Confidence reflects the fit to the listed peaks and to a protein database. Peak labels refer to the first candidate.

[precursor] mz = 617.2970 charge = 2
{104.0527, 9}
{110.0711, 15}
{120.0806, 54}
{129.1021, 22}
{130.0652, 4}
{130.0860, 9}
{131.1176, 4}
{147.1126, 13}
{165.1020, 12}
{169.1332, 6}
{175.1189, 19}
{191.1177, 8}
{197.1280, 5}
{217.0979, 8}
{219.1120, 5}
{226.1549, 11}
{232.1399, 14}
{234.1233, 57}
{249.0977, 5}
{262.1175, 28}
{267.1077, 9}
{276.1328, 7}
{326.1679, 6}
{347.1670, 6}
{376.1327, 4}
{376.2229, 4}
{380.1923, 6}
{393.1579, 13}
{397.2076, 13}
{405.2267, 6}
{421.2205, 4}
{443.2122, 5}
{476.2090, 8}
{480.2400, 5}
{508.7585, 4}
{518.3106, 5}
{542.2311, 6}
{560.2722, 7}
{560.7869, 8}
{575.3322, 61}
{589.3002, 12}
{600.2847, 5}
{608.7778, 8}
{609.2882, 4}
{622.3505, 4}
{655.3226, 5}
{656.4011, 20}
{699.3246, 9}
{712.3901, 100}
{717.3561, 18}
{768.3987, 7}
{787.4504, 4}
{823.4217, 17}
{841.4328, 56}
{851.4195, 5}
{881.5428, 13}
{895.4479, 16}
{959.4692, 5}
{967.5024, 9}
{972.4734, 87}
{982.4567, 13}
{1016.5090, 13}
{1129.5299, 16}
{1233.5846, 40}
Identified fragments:
mz,ion
104.0527,M immonium
110.0711,H immonium
120.0806,F immonium
175.1189,y1
234.1233,a2
249.0977,EH-H2O internal
262.1175,b2
267.1077,EH internal
376.1327,b3-NH3
393.1579,b3
405.2267,y3
421.2205,y7²⁺
518.3106,y4
560.2722,y9²⁺
575.3322,y5
608.7778,precursor-NH3²⁺
712.3901,y6
823.4217,y7-H2O
841.4328,y7
972.4734,y8
1233.5846,precursor
Assignment: NFMEHGLMVR (very strong)
Elemental formula: C53H84N16O14S2 | Matched intensity: 62% | Backbone bonds with an ion: 8 of 9 | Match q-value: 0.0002 | Observed mass: 1232.579 Da

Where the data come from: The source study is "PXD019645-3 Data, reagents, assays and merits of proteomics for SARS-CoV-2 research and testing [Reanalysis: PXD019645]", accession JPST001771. The sample: material: cells. Proteins were proteolysed with trypsin. Spectra were acquired on Orbitrap Fusion Lumos.